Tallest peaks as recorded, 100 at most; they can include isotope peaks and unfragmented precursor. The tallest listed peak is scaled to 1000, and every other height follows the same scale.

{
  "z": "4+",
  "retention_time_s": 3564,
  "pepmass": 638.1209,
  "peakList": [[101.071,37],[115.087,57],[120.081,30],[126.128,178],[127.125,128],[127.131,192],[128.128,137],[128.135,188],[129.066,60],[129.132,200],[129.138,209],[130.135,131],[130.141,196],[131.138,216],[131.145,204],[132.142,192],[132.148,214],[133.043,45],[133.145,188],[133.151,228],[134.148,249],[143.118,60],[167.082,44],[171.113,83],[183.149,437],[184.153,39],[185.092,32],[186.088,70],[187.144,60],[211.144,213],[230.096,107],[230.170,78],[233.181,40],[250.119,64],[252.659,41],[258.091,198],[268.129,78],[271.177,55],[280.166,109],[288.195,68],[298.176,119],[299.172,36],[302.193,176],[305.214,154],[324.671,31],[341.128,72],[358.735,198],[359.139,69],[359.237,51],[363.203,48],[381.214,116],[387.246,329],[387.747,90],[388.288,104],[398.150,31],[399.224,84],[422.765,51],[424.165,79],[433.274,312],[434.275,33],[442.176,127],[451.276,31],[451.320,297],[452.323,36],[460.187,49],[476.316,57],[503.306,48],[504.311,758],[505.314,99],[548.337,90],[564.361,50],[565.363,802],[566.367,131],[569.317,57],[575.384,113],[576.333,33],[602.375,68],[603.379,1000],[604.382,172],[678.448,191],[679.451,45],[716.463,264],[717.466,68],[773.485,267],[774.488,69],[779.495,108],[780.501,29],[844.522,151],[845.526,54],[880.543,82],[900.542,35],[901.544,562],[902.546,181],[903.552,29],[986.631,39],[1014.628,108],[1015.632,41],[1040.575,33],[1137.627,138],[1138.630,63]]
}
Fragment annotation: 451.320 y_1, 565.363 y_2, 678.448 y_3, 779.495 y_4, 880.543 y_5, 1040.575 y_6, 1137.627 y_7, 569.317 y_7^2, 433.274 b_1, 504.311 b_2, 603.379 b_3, 716.463 b_4, 773.485 b_5, 844.522 b_6, 901.544 b_7, 1014.628 b_8, 548.337 y_2-NH3, 476.316 a_2, 575.384 a_3, 986.631 a_8, 129.066 int(GA), 143.118 int(AV-CO), 171.113 int(AV), 183.149 int(LP-CO), 186.088 int(GAG), 211.144 int(LP), 230.096 int(PC(cam)-CO), 258.091 int(PC(cam)), 280.166 int(PIS-H2O), 298.176 int(PIS), 299.172 int(LGAG), 341.128 int(TPC(cam)-H2O), 359.139 int(TPC(cam)), 399.224 int(PIST), 460.187 int(TPC(cam)T), 101.071 immonium Q, 133.043 immonium C(cam), 305.214 cleaved tag, 126.128 reporter ion, 127.125 reporter ion, 127.131 reporter ion, 128.128 reporter ion, 128.135 reporter ion, 129.132 reporter ion, 129.138 reporter ion, 130.135 reporter ion, 130.141 reporter ion, 131.138 reporter ion, 131.145 reporter ion, 132.142 reporter ion, 132.148 reporter ion, 133.145 reporter ion, 133.151 reporter ion, 134.148 reporter ion, 184.153 int(LP-CO) M+1, 434.275 b_1 M+1, 452.323 y_1 M+1, 505.314 b_2 M+1, 566.367 y_2 M+1, 604.382 b_3 M+1, 679.451 y_3 M+1, 717.466 b_4 M+1, 774.488 b_5 M+1, 780.501 y_4 M+1, 845.526 b_6 M+1, 902.546 b_7 M+1, 903.552 b_7 M+2, 1015.632 b_8 M+1, 1138.630 y_7 M+1
Best candidate: (tmtpro)-QAVLGAGLPISTPC(cam)TTINK(tmtpro) [high, 99%]
Calculated monoisotopic mass: 2548.4544 Da; Precursor error: +0.0 ppm; Share of listed intensity explained: 83%; Backbone bonds with an ion: 15 of 18; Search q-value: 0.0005; Protein match: Acetyl-CoA acetyltransferase, mitochondrial (ACAT1, P24752); Residues: 106-124; Measured neutral mass: 2548.454 Da

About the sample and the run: The sample originates from Homo sapiens. Recorded for this sample: strain: HEK293; material: cells; fraction: 18. Cleavage enzyme: trypsin. MS instrument: Q Exactive | fragmentation: HCD.